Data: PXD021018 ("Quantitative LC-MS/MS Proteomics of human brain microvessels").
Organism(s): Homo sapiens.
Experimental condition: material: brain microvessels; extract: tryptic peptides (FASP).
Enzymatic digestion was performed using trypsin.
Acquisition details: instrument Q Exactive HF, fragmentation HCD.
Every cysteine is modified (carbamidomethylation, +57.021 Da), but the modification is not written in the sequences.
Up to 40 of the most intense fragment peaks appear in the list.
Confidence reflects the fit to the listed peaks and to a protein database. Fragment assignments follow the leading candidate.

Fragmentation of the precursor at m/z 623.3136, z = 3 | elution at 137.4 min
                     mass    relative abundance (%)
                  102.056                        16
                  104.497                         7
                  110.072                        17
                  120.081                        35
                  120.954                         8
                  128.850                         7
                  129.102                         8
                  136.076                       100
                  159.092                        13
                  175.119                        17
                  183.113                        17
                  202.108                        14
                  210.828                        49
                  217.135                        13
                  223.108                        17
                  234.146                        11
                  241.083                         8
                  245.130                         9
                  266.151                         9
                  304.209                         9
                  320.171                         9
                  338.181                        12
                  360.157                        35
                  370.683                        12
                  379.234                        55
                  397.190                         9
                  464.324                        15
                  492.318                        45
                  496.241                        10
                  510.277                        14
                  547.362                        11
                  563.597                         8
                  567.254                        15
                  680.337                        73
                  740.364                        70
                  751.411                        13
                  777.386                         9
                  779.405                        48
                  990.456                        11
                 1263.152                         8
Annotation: 110.07: imm H, 120.08: imm F, 129.10: y1-H2O, 136.08: imm Y, 183.11: b2-H2O, 217.14: internal PF-CO, 234.15: y2, 245.13: internal PF, 320.17: b3-H2O, 338.18: b3, 360.16: internal PFD, 370.68: y6^2+, 496.24: y4, 567.25: b6, 680.34: b7, 740.36: y6, 751.41: a8, 779.41: b8, 990.46: y8
Candidate sequences:
* SLHGGDLVVSYPFDFSK: 99%
PTMs: none | Calculated mass: 1866.9152 Da | Error: +2.0 ppm | Backbone bonds with an ion: 8 of 16 | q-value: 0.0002 | Protein's organism: Homo sapiens | Precursor neutral mass: 1866.919 Da | Termini: one end was not made by the enzyme